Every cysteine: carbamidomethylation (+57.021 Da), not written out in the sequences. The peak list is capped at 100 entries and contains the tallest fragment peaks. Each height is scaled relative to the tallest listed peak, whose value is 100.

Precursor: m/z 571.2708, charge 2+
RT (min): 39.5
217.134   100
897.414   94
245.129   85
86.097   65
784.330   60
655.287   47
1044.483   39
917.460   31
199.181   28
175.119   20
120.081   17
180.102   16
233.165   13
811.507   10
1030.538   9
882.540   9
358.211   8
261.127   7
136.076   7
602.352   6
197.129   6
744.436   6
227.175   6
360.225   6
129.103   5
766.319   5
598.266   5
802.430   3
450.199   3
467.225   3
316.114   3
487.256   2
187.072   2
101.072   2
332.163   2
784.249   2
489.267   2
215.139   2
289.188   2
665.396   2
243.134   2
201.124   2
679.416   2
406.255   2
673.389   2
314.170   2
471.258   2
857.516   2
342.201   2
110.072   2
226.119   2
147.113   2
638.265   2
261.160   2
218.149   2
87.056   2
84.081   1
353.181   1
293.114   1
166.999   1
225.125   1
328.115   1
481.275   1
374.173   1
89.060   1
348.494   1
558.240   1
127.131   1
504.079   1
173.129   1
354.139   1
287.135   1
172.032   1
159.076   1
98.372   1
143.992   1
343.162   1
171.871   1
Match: PFIEGMYER
Certainty: 99%
Not ruled out: -
Molecular formula: C52H76N12O15S
Monoisotopic mass: 1140.5274 Da
Explained intensity: 74%
Backbone bonds with an ion: 7 of 8
Protein match: Acetoacetyl-CoA reductase (phaB, P73826)
Location: 116-124
Measured neutral mass: 1140.527 Da
Matched peaks: L/I immonium 86.097, F immonium 120.081, Y immonium 136.076, internal-EG-CO 159.076, y1 175.119, internal-EG 187.072, internal-IE-CO 215.139, a2 217.134, internal-IE-H2O 225.125, internal-FI-CO 233.165, internal-IE 243.134, b2 245.129, internal-FI 261.160, y2-NH3 287.135, internal-YE 293.114, b3 358.211, y3-NH3 450.199, y3 467.225, b4 487.256, y4 598.266, y5-NH3 638.265, y5 655.287, y6-H2O 766.319, y6 784.330, y7 897.414, y8 1044.483

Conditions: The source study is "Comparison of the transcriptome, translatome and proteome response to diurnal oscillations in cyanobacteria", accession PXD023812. The biological source of the sample is Synechocystis sp. PCC 6803 substr. GT-I. The sample: strain: PCC 6803 substrain GT-I; material: cells; medium: BG-11; setting: turbidostat photobioreactor, artificial day-night light regime, 7% CO2. Digested with trypsin. Spectra were acquired by HCD fragmentation; the instrument was Q Exactive HF.